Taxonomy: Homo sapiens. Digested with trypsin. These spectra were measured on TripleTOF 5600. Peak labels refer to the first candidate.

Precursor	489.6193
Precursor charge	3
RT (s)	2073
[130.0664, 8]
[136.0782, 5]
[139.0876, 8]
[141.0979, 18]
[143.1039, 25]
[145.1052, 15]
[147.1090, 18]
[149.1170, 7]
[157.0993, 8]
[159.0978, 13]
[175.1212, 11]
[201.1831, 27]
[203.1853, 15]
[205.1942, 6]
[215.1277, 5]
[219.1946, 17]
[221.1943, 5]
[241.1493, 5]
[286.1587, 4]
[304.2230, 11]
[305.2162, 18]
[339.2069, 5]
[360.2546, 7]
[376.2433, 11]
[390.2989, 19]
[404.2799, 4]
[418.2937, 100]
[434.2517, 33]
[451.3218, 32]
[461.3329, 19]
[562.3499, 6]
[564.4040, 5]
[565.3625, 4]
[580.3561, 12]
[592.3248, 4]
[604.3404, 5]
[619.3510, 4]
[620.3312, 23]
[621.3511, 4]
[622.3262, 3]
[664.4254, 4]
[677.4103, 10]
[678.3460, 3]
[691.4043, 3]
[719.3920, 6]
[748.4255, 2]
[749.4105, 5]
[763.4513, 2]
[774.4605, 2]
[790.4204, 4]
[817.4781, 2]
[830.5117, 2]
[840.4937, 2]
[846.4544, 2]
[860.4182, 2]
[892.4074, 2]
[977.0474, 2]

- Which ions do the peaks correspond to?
  - 451.32: y1 +K[iTRAQ8plex]
- 580.36: y2 +E
- 677.41: y3 +P
- 339.21: y3^2
- 434.25: b1 +[iTRAQ8plex]-E
- 620.33: b2 +W
- 719.39: b3 +V
- 790.42: b4 +A
- 562.35: y2-18
- 592.32: a2
- 691.40: a3

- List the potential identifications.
  - [iTRAQ8plex]-EWVAPEK[iTRAQ8plex]: 98%

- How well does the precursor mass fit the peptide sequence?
  Theoretical m/z 489.6203; mass error -2.0 ppm.

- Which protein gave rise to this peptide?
  Protein arginine N-methyltransferase 5 (PRMT5, O14744), residues 422 to 428.

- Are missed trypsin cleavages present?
  It has none.